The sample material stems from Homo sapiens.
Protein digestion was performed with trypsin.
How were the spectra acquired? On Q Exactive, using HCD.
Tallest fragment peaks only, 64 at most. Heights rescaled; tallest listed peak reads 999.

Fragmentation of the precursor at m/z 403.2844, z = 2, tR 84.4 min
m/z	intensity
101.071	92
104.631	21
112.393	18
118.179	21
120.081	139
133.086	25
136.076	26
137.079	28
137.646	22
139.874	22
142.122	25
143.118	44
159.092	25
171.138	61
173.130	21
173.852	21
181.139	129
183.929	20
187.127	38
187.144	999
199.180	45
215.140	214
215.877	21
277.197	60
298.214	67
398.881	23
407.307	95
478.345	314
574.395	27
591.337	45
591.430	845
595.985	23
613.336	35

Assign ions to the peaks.
y(1) +R(+6.02) (181.139), y(3) +IL (407.307), y(4) +A (478.345), y(5) +L (591.430), b(2) +TL (215.140), y(2)-NH3 (277.197), a(2) (187.144), internal LLA (298.214)

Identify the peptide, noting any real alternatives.
TLLAILR(+6.02) (95%)

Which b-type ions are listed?
b2.

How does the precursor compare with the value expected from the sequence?
The m/z calculates to 403.2837, so the error is +1.7 ppm.